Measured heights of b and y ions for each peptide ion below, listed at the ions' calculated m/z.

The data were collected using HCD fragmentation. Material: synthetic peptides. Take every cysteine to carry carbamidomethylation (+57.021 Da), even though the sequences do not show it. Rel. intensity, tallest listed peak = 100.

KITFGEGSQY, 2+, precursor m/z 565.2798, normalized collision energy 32
Mz 948.479 Int 41 "b9"
Mz 820.420 Int 36 "b8"
Mz 787.326 Int 7 "y7"
Mz 733.388 Int 27 "b7"
Mz 676.366 Int 26 "b6"
Mz 547.324 Int 12 "b5"
Mz 490.302 Int 13 "b4"
Mz 410.714 Int 6 "b8++"
Mz 343.234 Int 22 "b3"
Mz 310.140 Int 15 "y2"
Mz 242.186 Int 11 "b2"
Mz 182.081 Int 100 "y1"

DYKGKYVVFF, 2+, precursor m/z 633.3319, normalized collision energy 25
Mz 1100.578 Int 16 "b9"
Mz 987.566 Int 15 "y8"
Mz 953.509 Int 92 "b8"
Mz 859.471 Int 29 "y7"
Mz 854.441 Int 28 "b7"
Mz 802.450 Int 1 "y6"
Mz 755.372 Int 5 "b6"
Mz 674.355 Int 2 "y5"
Mz 592.309 Int 6 "b5"
Mz 575.818 Int 60 "y9++"
Mz 550.792 Int 55 "b9++"
Mz 511.292 Int 1 "y4"
Mz 494.287 Int 30 "y8++"
Mz 477.258 Int 20 "b8++"
Mz 464.214 Int 2 "b4"
Mz 427.724 Int 5 "b7++"
Mz 412.223 Int 6 "y3"
Mz 407.193 Int 3 "b3"
Mz 313.155 Int 100 "y2"
Mz 279.098 Int 8 "b2"
Mz 166.086 Int 22 "y1"

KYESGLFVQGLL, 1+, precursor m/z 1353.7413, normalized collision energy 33
Mz 1222.647 Int 32 "b11"
Mz 1109.563 Int 15 "b10"
Mz 1052.541 Int 43 "b9"
Mz 924.483 Int 100 "b8"
Mz 825.414 Int 98 "b7"
Mz 678.346 Int 78 "b6"
Mz 565.262 Int 13 "b5"
Mz 529.334 Int 6 "y5"
Mz 508.240 Int 11 "b4"
Mz 430.266 Int 12 "y4"
Mz 421.208 Int 22 "b3"
Mz 292.166 Int 10 "b2"
Mz 245.186 Int 3 "y2"

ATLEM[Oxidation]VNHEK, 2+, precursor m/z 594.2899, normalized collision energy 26
Mz 1041.467 Int 12 "b9"
Mz 1015.488 Int 30 "y8"
Mz 912.424 Int 10 "b8"
Mz 902.404 Int 54 "y7"
Mz 773.361 Int 36 "y6"
Mz 661.323 Int 3 "b6"
Mz 626.326 Int 18 "y5"
Mz 558.771 Int 34 "y9++"
Mz 527.257 Int 26 "y4"
Mz 521.237 Int 2 "b9++"
Mz 508.247 Int 100 "y8++"
Mz 451.705 Int 17 "y7++"
Mz 415.219 Int 11 "b4"
Mz 413.214 Int 12 "y3"
Mz 276.155 Int 14 "y2"
Mz 173.092 Int 20 "b2"
Mz 147.113 Int 11 "y1"

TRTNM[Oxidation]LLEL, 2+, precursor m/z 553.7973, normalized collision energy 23
Mz 975.493 Int 42 "b8"
Mz 846.450 Int 100 "b7"
Mz 733.366 Int 52 "b6"
Mz 620.282 Int 17 "b5"
Mz 488.250 Int 45 "b8++"
Mz 487.313 Int 2 "y4"
Mz 423.729 Int 39 "b7++"
Mz 374.229 Int 5 "y3"
Mz 367.187 Int 32 "b6++"
Mz 310.645 Int 11 "b5++"
Mz 261.145 Int 26 "y2"
Mz 258.156 Int 3 "b2"
Mz 132.102 Int 19 "y1"

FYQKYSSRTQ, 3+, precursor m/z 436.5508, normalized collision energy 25
Mz 869.448 Int 11 "y7"
Mz 741.353 Int 28 "y6"
Mz 581.288 Int 56 "b9++"
Mz 580.788 Int 100 "y9++"
Mz 578.289 Int 31 "y5"
Mz 567.293 Int 2 "b4"
Mz 499.257 Int 38 "y8++"
Mz 491.257 Int 38 "y4"
Mz 439.198 Int 2 "b3"
Mz 435.227 Int 15 "y7++"
Mz 409.198 Int 1 "b6++"
Mz 404.225 Int 2 "y3"
Mz 371.180 Int 2 "y6++"
Mz 365.682 Int 1 "b5++"
Mz 311.139 Int 7 "b2"
Mz 284.150 Int 6 "b4++"
Mz 248.124 Int 2 "y2"
Mz 147.076 Int 3 "y1"

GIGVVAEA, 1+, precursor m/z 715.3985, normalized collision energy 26
Mz 626.351 Int 32 "b7"
Mz 545.293 Int 6 "y6"
Mz 497.308 Int 39 "b6"
Mz 488.271 Int 3 "y5"
Mz 426.271 Int 60 "b5"
Mz 389.203 Int 34 "y4"
Mz 327.203 Int 100 "b4"
Mz 290.135 Int 12 "y3"
Mz 228.134 Int 23 "b3"
Mz 219.098 Int 16 "y2"
Mz 171.113 Int 11 "b2"

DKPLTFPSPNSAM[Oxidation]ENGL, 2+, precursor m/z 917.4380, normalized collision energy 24
Mz 1590.747 Int 4 "y15"
Mz 1402.667 Int 18 "b13"
Mz 1380.610 Int 4 "y13"
Mz 1279.562 Int 24 "y12"
Mz 1255.632 Int 22 "b12"
Mz 1184.595 Int 11 "b11"
Mz 1132.494 Int 85 "y11"
Mz 1097.563 Int 17 "b10"
Mz 1035.441 Int 9 "y10"
Mz 948.409 Int 53 "y9"
Mz 886.467 Int 48 "b8"
Mz 859.925 Int 9 "y16++"
Mz 851.891 Int 62 "b16++"
Mz 823.380 Int 33 "b15++"
Mz 799.435 Int 9 "b7"
Mz 766.359 Int 16 "b14++"
Mz 737.313 Int 8 "y7"
Mz 702.382 Int 100 "b6"
Mz 701.837 Int 14 "b13++"
Mz 650.281 Int 8 "y6"
Mz 628.320 Int 3 "b12++"
Mz 579.244 Int 28 "y5"
Mz 555.314 Int 52 "b5"
Mz 454.266 Int 16 "b4"
Mz 432.209 Int 14 "y4"
Mz 303.166 Int 21 "y3"
Mz 244.129 Int 35 "b2"
Mz 189.123 Int 5 "y2"